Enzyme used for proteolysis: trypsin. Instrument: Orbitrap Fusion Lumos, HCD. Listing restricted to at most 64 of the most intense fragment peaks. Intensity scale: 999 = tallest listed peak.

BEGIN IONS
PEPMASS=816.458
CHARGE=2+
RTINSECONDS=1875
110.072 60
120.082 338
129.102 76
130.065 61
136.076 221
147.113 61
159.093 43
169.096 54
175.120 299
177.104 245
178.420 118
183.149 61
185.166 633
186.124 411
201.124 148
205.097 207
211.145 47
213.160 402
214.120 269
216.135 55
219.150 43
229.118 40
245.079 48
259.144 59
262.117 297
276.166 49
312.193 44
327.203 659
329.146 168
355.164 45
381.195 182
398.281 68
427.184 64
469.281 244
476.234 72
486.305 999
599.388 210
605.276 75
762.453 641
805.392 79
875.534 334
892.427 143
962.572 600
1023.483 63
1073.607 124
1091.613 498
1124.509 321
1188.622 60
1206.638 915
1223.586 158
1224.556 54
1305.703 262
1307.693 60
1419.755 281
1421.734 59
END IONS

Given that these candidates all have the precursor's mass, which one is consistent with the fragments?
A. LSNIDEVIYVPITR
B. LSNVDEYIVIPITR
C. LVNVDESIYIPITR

Pick C, LVNVDESIYIPITR. Counting the matched b and y ions gives 4 for A, 5 for B and 13 for C.

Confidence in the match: 99%
Explained peaks: 486.31: y4, 1206.64: y10, 327.20: b3, 762.45: y6, 185.17: a2, 962.57: y8, 1091.61: y9, 186.12: internal-VN-CO, 213.16: b2, 875.53: y7, 175.12: y1, 1419.76: y12, 214.12: internal-VN, 1305.70: y11, 469.28: y4-NH3, 136.08: imm Y, 599.39: y5, 329.15: internal-NVD, 201.12: internal-SI, 1073.61: y9-H2O, 183.15: internal-IP-CO, 1188.62: y10-H2O, 259.14: y2-NH3, 276.17: y2, 245.08: internal-DE, 211.15: internal-IP, 312.19: internal-PIT